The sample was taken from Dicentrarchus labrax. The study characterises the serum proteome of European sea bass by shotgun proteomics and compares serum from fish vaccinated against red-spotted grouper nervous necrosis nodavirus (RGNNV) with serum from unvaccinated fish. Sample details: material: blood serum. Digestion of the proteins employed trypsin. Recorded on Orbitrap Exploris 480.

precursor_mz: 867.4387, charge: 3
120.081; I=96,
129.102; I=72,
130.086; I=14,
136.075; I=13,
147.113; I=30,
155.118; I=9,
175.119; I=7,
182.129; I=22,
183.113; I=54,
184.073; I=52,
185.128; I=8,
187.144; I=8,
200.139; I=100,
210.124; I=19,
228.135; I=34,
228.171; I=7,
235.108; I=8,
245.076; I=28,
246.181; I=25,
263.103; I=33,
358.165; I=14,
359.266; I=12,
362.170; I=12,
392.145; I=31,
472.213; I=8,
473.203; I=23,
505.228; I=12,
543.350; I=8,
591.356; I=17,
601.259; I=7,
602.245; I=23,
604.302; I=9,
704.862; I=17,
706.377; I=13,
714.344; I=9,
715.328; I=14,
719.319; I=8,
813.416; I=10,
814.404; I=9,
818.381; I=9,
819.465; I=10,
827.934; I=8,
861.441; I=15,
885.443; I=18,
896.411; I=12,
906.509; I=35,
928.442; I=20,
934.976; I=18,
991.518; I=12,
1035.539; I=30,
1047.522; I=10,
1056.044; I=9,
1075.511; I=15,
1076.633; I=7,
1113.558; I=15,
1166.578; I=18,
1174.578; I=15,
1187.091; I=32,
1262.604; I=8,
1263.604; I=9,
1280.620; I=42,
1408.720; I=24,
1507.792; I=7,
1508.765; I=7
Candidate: QVFDELVDFVKNMESLDTMLVK - 99%
Molecular formula: C116H186N26O37S2
Error: +1.1 ppm
Share of listed intensity explained: 81%
Cleavages seen: 19 of 21
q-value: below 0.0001
Protein's organism: Dicentrarchus labrax
Order not fixed by the main ion series: Q1-V2, T18-M19
Peaks accounted for: 120.08: Imm-F, 129.10: y1-H2O, 130.09: y1-NH3, 147.11: y1, 200.14: a2, 210.12: b2-H2O, 228.14: b2, 228.17: y2-H2O, 235.11: FD-CO internal, 245.08: DE internal, 246.18: y2, 263.10: FD internal, 359.27: y3, 362.17: VFD internal, 392.15: FDE internal, 472.21: b4-H2O, 473.20: b4-NH3, 505.23: FDEL internal, 591.36: y5, 601.26: b5-H2O, 602.25: b5-NH3, 704.86: y12^2, 706.38: y6, 714.34: b6-H2O, 715.33: b6-NH3, 813.42: b7-H2O, 814.40: b7-NH3, 819.47: y7, 827.93: y14^2, 861.44: precursor-H2O^3, 885.44: y15^2, 906.51: y8, 928.44: b8-H2O, 934.98: y16^2, 991.52: y17^2, 1035.54: y9, 1047.52: y18-NH3^2, 1056.04: y18^2, 1075.51: b9-H2O, 1113.56: y19^2, 1166.58: y10, 1174.58: b10-H2O, 1187.09: y20^2, 1262.60: y11-H2O, 1263.60: y11-NH3, 1280.62: y11, 1408.72: y12, 1507.79: y13